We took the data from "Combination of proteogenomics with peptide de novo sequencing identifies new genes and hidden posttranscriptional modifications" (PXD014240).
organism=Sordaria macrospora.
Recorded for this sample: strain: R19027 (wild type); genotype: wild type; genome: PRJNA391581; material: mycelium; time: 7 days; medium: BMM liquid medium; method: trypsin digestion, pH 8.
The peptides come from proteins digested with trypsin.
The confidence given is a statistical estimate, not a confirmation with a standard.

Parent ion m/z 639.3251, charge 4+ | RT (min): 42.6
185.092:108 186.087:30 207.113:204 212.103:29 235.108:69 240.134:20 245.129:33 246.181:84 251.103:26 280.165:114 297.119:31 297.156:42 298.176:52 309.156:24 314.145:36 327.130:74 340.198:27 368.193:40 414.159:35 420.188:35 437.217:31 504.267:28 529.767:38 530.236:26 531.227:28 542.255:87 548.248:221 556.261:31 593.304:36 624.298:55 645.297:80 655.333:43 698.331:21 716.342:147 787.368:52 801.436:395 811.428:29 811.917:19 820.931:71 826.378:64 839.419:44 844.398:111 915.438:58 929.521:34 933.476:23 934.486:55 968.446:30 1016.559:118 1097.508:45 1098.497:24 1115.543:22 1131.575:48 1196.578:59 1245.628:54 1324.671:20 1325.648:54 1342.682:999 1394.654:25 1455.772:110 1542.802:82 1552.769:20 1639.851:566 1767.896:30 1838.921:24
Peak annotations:
- 246.18: y2+
- 504.27: y4+
- 801.44: y7+
- 929.52: y8+
- 1016.56: y9+
- 1131.58: y10+
- 1245.63: y11+
- 1342.68: y12+
- 1455.77: y13+
- 1542.80: y14+
- 1639.85: y15+
- 1767.90: y17+
- 1838.92: y18+
- 235.11: b2+
- 420.19: b4+
- 548.25: b5+
- 645.30: b6+
- 716.34: b7+
- 787.37: b8+
- 844.40: b9+
- 915.44: b10+
- 1324.67: y12-H2O+
- 1325.65: y12-NH3+
- 811.43: y15-H2O++
- 811.92: y15-NH3++
- 530.24: b5-H2O+
- 531.23: b5-NH3+
- 698.33: b7-H2O+
- 826.38: b9-H2O+
- 207.11: a2+
- 185.09: int(PS)
- 186.09: int(GQ)
- 212.10: int(PN)
- 240.13: int(PAA)
- 280.17: int(PSL-H2O)
- 297.16: int(QPA)
- 298.18: int(PSL)
- 314.15: int(GQQ)
- 327.13: int(PND)
- 368.19: int(QPAA)
- 414.16: int(PNDS)
- 542.26: int(PNDSK)
- 556.26: int(PTVEE)
- 624.30: int(PSLPND)
- 655.33: int(PTVEEV)
Interpretation: SFGQQPAAGAPSLPNDSKPTVEEVK - 99%
Modifications: none | Molecular formula: C111H176N30O39 | Calculated monoisotopic mass: 2553.2711 Da | Precursor error: +0.1 ppm | Backbone bonds with an ion: 18 of 24 | Protein: Uncharacterized protein (SMACR_08244, A0A8S8ZPA0) | Residues: 265-289 | Species: Sordaria macrospora | Measured neutral mass: 2553.271 Da